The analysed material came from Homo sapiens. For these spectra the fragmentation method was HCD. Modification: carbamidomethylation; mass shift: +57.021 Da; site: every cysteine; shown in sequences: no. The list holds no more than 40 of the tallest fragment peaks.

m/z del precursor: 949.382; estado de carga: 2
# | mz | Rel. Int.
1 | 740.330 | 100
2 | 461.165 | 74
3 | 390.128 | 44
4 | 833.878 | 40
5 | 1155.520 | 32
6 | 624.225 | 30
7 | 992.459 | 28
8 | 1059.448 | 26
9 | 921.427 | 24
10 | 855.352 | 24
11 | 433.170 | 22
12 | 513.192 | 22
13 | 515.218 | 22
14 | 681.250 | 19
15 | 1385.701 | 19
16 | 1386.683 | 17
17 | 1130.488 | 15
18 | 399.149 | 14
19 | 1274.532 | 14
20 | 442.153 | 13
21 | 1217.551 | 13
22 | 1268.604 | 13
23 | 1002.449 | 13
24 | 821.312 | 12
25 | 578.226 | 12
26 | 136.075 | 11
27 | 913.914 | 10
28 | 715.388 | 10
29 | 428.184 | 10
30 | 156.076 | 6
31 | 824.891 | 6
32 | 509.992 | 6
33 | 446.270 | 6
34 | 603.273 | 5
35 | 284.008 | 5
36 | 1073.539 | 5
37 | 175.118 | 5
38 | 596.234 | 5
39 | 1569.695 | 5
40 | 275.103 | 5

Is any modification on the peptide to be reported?
Yes, the peptide has cyclisation to pyroglutamate on the N-terminus.

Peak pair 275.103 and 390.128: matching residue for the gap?
Taking the difference yields 115.025, in agreement with aspartate (D), residue mass 115.027.

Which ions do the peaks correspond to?
mz,ion
136.075,immonium Y
156.076,y1
275.103,b2
390.128,b3
428.184,y4
433.170,a4
461.165,b4
515.218,y5
596.234,a5
624.225,b5
681.250,b6
740.330,y8
821.312,b8-H2O
855.352,y9
1059.448,y11
1130.488,y12
1274.532,y14

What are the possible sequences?
(-17.03)-QYDAYGSAGFDPGASGSQH [high]

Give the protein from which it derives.
DnaJ homolog subfamily A member 3, mitochondrial (DNAJA3, Q96EY1), residues 153 to 171.

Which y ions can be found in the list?
y1, y4, y5, y8, y9, y11, y12 and y14.

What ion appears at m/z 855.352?
The ion at m/z 855.352 is y9, corresponding to the last 9 residues (DPGASGSQH), charge 1+.